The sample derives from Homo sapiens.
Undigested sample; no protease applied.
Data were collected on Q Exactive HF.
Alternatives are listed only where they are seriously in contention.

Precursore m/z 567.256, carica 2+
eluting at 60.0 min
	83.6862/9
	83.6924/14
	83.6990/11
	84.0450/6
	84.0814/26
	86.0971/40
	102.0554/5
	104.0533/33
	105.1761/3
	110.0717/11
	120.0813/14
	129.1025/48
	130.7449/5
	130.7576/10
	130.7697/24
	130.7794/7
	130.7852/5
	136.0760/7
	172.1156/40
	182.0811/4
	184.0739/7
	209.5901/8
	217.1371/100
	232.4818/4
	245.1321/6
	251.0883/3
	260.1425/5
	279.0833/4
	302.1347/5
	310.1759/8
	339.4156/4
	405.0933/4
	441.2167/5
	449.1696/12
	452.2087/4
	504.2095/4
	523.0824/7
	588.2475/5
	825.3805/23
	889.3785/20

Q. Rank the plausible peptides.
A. MISDVM[Oxidation]MKY
Chance of being right: 95%
Alternative assignments: MISDVMM[Oxidation]KY (confidence 5%)

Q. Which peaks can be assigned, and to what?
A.
  217.1371 a2
  86.0971 imm. L/I
  104.0533 imm. M
  84.0814 imm. K-17
  825.3805 y7-64
  889.3785 y7
  449.1696 int(SDVM[Oxidation])
  310.1759 y2
  136.0760 imm. Y
  245.1321 b2
  302.1347 int(SDV)
  260.1425 int(MK)
  588.2475 y4
  441.2167 y3
  279.0833 int(M[Oxidation]M)
  182.0811 y1
  251.0883 int(M[Oxidation]M-28)

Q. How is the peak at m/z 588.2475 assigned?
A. At m/z 588.2475: y4, corresponding to the last 4 residues (MMKY), charge 1+.

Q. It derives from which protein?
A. Serine/threonine-protein kinase Nek10 (NEK10, Q6ZWH5), residues 782 to 790.